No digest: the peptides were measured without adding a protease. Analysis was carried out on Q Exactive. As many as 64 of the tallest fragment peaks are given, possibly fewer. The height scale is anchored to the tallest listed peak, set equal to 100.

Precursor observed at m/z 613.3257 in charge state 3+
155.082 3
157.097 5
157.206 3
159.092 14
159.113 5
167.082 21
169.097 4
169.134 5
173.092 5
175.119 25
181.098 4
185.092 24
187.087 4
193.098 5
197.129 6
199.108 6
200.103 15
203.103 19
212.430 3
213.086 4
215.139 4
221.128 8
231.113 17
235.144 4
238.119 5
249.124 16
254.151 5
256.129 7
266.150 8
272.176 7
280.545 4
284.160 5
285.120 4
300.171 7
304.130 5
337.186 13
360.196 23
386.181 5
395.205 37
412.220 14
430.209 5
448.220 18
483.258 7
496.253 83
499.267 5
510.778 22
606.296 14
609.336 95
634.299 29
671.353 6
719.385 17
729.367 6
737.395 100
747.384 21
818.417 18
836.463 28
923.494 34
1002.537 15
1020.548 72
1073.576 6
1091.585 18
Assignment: FTAQWIAPSVQLTGYR (prob. 99%)
Calculated mass: 1836.9523 Da; Mass error: +1.6 ppm; Intensity explained: 88%; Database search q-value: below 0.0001; Observed mass: 1836.955 Da
Fragment assignments:
mz,ion
155.082,int(TA-H2O)
157.097,int(PS-CO)
159.092,immonium W
167.082,int(PS-H2O)
169.097,int(AP)
173.092,int(TA)
175.119,y1
185.092,int(PS)
197.129,int(LT-H2O)
200.103,int(AQ)
215.139,int(LT)
221.128,a2
231.113,b2-H2O
238.119,int(APS-H2O)
249.124,b2
256.129,int(APS)
266.150,int(PSV-H2O)
272.176,int(WI-CO)
284.160,int(PSV)
300.171,int(WI)
360.196,y6-H2O++
386.181,int(AQW)
395.205,y3
412.220,int(PSVQ)
430.209,b4-H2O
448.220,b4
496.253,y4
499.267,int(AQWI)
510.778,y9++
609.336,y5
634.299,b5
719.385,y6-H2O
729.367,b6-H2O
737.395,y6
747.384,b6
818.417,b7
836.463,y7
923.494,y8
1002.537,y9-H2O
1020.548,y9
1073.576,y10-H2O
1091.585,y10